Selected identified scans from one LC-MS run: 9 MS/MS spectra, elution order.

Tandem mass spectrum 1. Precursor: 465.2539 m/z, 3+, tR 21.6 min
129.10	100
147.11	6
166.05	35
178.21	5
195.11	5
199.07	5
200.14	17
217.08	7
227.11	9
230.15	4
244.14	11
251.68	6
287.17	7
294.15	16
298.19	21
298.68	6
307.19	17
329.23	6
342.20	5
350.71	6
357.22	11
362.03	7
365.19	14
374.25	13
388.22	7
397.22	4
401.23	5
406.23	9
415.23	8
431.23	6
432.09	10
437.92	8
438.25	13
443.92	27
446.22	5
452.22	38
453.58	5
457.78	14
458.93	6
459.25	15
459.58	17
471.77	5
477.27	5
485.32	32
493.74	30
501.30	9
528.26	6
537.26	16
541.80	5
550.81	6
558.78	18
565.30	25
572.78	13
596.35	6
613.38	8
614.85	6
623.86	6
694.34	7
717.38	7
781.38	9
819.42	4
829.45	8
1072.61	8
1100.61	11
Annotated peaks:
mz,ion
166.05,y_1
199.07,internal SE-H2O
200.14,internal AK
217.08,internal SE
227.11,b_2-NH3
230.15,y_2-CH4SO
244.14,b_2
287.17,internal SAK
294.15,y_2
298.19,b_5-H2O++
298.68,b_5-NH3++
307.19,b_5++
329.23,a_3
342.20,b_6-NH3++
350.71,b_6++
357.22,b_3
365.19,y_3
388.22,y_4-CH4SO
406.23,b_7-H2O++
415.23,b_7++
443.92,precursor-CH4SO+++
446.22,y_8-H2O++
452.22,y_4
459.25,precursor-H2O+++
459.58,precursor-H2O+++ 13C
471.77,b_8++
485.32,b_4
501.30,y_5-CH4SO
541.80,b_10-H2O++
550.81,b_10++
565.30,y_5
596.35,b_5-NH3
613.38,b_5
614.85,b_11++
694.34,y_6
717.38,y_7-CH4SO
781.38,y_7
829.45,b_7
1072.61,a_10
1100.61,b_10
Top candidate: SRIKQSELSAKM[Oxidation], 99%

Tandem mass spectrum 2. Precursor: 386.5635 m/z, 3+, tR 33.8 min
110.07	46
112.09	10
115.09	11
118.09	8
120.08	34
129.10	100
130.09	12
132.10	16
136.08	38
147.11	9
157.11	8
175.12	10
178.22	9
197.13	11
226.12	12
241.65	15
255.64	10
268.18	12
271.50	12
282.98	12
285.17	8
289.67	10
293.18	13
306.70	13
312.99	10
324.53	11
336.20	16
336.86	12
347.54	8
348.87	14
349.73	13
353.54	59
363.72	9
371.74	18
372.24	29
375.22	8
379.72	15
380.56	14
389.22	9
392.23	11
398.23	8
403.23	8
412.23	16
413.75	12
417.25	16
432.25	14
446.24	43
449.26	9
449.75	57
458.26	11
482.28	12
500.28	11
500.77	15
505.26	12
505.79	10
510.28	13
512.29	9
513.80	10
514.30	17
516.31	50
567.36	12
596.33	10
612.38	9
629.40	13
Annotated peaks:
mz,ion
112.09,imm(R-NH3)
132.10,y_1
157.11,b_2++
363.72,b_6++
375.22,y_3
380.56,precursor-H2O+++
392.23,b_7++
432.25,y_4
449.75,b_8++
513.80,b_9++
596.33,b_5-NH3
Top candidate: RRSNVLGDKL, 99%

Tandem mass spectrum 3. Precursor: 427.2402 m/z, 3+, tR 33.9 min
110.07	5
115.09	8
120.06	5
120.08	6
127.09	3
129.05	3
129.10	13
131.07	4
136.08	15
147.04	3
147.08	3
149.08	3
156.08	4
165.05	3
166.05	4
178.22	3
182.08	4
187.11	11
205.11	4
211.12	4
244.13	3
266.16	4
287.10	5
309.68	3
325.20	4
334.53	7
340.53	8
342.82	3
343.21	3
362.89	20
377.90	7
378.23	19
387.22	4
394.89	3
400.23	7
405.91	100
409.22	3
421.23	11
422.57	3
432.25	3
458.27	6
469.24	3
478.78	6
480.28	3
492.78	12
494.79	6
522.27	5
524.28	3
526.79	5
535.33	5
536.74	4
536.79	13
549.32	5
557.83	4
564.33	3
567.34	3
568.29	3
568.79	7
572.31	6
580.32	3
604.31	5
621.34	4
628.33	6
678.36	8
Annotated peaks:
mz,ion
120.08,imm(F)
166.05,y_1
211.12,b_2-NH3
266.16,b_4++
405.91,precursor-CH4SO+++
421.23,precursor-H2O+++
458.27,y_4-CH4SO
492.78,b_8-NH3++
494.79,y_8-CH4SO++
522.27,y_4
526.79,y_8++
549.32,b_9-NH3++
557.83,b_9++
628.33,b_5-NH3
Top candidate: ARFRNISRIM[Oxidation], 90%

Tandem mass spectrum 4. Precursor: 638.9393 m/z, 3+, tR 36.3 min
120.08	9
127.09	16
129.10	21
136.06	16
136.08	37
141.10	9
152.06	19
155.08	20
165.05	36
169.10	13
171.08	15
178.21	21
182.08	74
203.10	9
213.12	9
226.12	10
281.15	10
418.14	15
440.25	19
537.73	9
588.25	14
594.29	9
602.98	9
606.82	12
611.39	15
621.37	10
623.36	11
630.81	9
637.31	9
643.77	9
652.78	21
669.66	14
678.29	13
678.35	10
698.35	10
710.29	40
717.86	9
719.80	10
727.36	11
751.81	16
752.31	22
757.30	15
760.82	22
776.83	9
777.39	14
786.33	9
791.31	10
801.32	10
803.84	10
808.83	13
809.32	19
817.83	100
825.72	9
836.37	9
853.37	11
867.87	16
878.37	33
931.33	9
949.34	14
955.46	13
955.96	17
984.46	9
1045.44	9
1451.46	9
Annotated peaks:
mz,ion
136.08,imm(Y)
141.10,internal PA-CO
169.10,internal PA
182.08,y_1
281.15,y_2
588.25,b_10++
643.77,b_11-H2O++
652.78,b_11++
710.29,b_12++
751.81,b_13-H2O++
752.31,b_13-H2O++ 13C
760.82,b_13++
808.83,b_14-H2O++
809.32,b_14-NH3++
817.83,b_14++
878.37,b_7
Top candidate: DSERKM[Oxidation]DPAEEDTNVY, 90%

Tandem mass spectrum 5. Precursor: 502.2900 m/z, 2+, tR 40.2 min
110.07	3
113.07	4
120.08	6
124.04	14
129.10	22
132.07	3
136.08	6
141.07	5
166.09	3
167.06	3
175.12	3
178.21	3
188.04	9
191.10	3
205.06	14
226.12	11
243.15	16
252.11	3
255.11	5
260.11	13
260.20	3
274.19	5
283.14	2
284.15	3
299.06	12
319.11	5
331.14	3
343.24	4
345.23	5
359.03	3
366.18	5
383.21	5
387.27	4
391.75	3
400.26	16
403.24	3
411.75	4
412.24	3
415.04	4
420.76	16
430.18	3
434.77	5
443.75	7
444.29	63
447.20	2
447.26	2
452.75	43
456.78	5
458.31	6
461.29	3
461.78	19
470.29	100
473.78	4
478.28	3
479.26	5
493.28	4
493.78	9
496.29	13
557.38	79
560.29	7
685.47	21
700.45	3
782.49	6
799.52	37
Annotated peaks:
mz,ion
141.07,b_2-CH4SO
205.06,b_2
243.15,internal NK
255.11,b_3-CH4SO
274.19,y_2
319.11,b_3
343.24,y_6++
383.21,b_4-CH4SO
387.27,y_3
391.75,y_7-NH3++
400.26,y_7++
430.18,b_4-NH3
443.75,b_8++
444.29,y_4
447.20,b_4
470.29,precursor-CH4SO++
473.78,y_8++
493.28,precursor-H2O++
493.78,precursor-NH3++
496.29,b_5-CH4SO
557.38,y_5
560.29,b_5
685.47,y_6
782.49,y_7-NH3
799.52,y_7
Top candidate: GM[Oxidation]NKIGLRV, 99%

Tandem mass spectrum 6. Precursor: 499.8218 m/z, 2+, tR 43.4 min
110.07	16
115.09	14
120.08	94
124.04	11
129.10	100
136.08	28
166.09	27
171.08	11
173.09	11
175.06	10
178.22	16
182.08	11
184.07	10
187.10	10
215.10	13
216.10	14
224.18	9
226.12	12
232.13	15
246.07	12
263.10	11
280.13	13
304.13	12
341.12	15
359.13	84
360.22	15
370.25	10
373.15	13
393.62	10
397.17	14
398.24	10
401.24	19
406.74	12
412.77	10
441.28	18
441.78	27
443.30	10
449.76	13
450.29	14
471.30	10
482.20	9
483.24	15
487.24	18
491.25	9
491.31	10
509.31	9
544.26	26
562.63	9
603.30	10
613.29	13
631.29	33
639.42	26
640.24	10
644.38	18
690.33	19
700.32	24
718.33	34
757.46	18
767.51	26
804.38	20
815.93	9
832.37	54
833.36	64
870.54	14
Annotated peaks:
mz,ion
215.10,y_2-NH3
224.18,b_2-H2O
232.13,y_2
360.22,y_3
441.28,b_8++
491.31,precursor-NH3++
509.31,b_5-NH3
639.42,b_6
644.38,y_6
757.46,y_7
767.51,b_7
870.54,y_8
Top candidate: KLLGNIKNV, 90%

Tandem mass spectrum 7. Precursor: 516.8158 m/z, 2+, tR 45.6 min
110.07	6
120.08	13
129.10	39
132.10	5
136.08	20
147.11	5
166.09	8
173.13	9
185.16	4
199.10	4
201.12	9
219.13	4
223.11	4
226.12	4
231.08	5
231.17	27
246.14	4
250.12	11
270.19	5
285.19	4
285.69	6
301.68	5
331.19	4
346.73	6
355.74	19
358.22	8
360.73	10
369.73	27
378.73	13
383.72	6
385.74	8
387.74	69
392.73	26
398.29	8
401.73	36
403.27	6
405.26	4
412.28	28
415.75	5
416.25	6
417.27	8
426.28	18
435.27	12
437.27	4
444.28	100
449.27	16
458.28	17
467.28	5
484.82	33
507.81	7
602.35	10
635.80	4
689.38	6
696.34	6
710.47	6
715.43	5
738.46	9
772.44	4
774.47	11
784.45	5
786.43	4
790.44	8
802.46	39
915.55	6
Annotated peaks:
mz,ion
231.17,y_2
270.19,b_2
301.68,b_5++
392.73,b_7-H2O++
398.29,b_3
401.73,b_7++
449.27,b_8-H2O++
458.28,b_8++
484.82,precursor-CH4SO++
507.81,precursor-H2O++
602.35,b_5
689.38,b_6
738.46,b_7-CH4SO
774.47,a_7
784.45,b_7-H2O
802.46,b_7
915.55,b_8
Top candidate: RLKGM[Oxidation]SLLV, 98%

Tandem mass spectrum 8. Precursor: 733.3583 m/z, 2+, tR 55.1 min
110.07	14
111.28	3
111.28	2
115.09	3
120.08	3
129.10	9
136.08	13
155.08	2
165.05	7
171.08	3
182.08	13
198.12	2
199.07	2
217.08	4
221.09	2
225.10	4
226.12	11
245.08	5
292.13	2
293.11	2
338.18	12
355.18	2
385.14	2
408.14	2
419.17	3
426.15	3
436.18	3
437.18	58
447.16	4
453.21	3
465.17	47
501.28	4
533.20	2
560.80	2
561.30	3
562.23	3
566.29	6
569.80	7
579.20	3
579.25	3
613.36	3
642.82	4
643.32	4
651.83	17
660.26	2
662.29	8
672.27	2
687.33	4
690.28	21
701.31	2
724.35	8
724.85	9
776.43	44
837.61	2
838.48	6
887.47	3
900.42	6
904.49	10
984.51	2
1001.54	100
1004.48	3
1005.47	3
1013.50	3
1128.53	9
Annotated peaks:
mz,ion
110.07,imm(H)
136.08,imm(Y)
182.08,y_1
198.12,internal PQ-CO
199.07,internal TD-H2O
217.08,internal TD
226.12,internal PQ
338.18,y_2
436.18,y_3-NH3
437.18,a_4
447.16,b_4-H2O
453.21,y_3
465.17,b_4
501.28,y_8++
560.80,y_9-H2O++
562.23,b_5
566.29,y_4
569.80,y_9++
642.82,b_11++
643.32,b_11++ 13C
662.29,a_6
672.27,b_6-H2O
690.28,b_6
724.35,precursor-H2O++
724.85,precursor-H2O++ 13C
776.43,y_6
887.47,y_7-NH3
900.42,b_8
904.49,y_7
984.51,y_8-NH3
1001.54,y_8
1013.50,b_9
1128.53,b_10
Top candidate: [Gln->pyro-Glu]-QTDHPQPILDRY, 99%

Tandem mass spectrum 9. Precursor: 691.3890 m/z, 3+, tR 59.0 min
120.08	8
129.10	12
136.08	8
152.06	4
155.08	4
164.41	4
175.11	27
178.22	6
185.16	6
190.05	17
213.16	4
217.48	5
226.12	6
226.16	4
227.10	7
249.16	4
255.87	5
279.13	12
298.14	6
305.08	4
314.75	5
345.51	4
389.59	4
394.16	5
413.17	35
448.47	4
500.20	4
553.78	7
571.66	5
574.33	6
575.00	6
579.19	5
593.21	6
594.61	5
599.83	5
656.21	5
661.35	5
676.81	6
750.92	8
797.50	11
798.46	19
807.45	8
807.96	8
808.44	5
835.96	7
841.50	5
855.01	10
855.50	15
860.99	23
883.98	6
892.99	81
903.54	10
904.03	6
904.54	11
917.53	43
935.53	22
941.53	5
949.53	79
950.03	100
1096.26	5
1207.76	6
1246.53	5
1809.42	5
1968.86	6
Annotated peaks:
mz,ion
175.11,y_2
190.05,b_1
305.08,b_2
750.92,b_13++
807.45,b_14++
807.96,b_14++ 13C
835.96,b_15++
841.50,y_10
883.98,b_17-H2O++
892.99,b_17++
949.53,b_18++
950.03,b_18++ 13C
Top candidate: [Acetyl]-M[Oxidation]DSSVIQRKKVAVIGGGLVG, 90%

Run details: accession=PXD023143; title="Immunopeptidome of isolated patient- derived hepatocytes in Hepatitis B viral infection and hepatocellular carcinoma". This one is from Homo sapiens. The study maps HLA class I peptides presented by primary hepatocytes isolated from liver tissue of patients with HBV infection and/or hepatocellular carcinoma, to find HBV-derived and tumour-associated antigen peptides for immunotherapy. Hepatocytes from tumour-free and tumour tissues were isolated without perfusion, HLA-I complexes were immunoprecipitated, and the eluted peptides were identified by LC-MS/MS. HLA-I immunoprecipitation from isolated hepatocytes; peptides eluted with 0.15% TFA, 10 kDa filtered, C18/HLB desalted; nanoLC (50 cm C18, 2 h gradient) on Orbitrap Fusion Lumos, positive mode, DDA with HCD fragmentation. Sample details: extract: HLA-I bound peptides (immunoprecipitation). No protease digestion was performed before the peptides were measured. The peptide ions were fragmented by HCD; the mass spectrometer was Orbitrap Fusion Lumos.